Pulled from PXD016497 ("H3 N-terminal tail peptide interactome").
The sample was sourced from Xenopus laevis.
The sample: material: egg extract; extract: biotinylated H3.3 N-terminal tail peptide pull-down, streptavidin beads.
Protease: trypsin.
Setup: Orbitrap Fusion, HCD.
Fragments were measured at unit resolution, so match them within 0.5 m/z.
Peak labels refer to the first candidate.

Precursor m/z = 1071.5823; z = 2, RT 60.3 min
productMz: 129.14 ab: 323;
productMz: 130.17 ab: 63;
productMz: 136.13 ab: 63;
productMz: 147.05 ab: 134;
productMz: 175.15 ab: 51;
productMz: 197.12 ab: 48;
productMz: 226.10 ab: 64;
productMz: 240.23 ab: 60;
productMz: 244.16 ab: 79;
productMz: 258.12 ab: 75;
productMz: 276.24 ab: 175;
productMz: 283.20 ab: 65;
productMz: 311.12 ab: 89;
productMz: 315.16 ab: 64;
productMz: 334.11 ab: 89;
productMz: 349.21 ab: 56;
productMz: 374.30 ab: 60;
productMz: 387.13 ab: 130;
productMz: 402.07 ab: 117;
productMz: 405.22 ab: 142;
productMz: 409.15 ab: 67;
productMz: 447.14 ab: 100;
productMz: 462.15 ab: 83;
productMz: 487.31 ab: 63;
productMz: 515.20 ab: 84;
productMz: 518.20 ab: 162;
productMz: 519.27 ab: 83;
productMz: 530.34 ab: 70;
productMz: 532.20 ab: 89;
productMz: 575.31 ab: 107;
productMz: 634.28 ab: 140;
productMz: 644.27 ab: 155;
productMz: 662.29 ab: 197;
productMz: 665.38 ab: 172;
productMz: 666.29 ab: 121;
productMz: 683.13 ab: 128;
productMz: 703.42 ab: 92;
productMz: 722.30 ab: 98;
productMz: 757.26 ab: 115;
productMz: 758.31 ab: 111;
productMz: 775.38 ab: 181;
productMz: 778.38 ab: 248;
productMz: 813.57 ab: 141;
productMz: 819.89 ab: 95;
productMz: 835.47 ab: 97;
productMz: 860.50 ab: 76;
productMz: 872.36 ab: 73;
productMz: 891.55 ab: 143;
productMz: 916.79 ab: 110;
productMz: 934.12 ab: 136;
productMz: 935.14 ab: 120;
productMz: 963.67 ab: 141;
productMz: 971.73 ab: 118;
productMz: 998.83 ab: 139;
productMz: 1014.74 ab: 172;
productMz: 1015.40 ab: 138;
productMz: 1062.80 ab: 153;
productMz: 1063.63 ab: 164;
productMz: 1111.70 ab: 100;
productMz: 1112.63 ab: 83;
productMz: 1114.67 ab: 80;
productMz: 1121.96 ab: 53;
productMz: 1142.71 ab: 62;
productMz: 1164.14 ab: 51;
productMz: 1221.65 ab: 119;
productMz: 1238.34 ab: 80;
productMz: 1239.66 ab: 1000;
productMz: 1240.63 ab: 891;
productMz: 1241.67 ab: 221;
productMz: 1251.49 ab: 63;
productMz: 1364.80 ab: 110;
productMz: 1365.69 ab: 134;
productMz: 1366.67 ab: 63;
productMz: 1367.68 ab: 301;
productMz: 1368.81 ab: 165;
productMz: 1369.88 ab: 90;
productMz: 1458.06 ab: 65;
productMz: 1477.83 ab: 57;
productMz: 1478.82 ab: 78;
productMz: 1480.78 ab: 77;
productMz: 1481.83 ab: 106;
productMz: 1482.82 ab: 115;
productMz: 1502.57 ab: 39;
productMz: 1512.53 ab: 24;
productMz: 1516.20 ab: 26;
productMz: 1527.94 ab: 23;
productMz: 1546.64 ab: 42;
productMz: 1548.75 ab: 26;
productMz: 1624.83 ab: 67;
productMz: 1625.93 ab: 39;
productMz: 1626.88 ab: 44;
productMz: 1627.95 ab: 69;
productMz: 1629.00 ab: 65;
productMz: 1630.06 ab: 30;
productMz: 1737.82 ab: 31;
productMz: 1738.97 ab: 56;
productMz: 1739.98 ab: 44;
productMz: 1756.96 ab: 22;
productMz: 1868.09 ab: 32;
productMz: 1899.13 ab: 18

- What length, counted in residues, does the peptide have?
  19 residues long.

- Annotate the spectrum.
  147.05 y1 +K; 276.24 y2 +E; 405.22 y3 +E; 518.20 y4 +L; 665.38 y5 +F; 778.38 y6 +L; 891.55 y7 +I; 1142.71 y10 +GGH; 1239.66 y11 +P; 1367.68 y12 +K; 1480.78 y13 +L; 1627.95 y14 +F; 1756.96 y15 +E; 971.73 y17++ +QG; 515.20 b5; 662.29 b6 +F; 775.38 b7 +L; 1114.67 b11; 1251.49 b12 +H; 1364.80 b13 +I; 1477.83 b14 +L; 1624.83 b15 +F; 1737.82 b16 +L; 934.12 b17++ +E; 129.14 y1-H2O; 258.12 y2-H2O; 387.13 y3-H2O; 1221.65 y11-H2O; 1738.97 y15-H2O; 311.12 b3-H2O; 644.27 b6-H2O; 757.26 b7-H2O; 487.31 a5; 634.28 a6; 1062.80 p-H2O++; 1240.63 y11 M+1; 1368.81 y12 M+1; 1625.93 b15 M+1; 1629.00 y14 M+1

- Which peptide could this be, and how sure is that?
  ISQGEFLKPGGHILFLEEK
Probability: 99%

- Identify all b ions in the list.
  b5, b6, b7, b11, b12, b13, b14, b15, b16 and b17.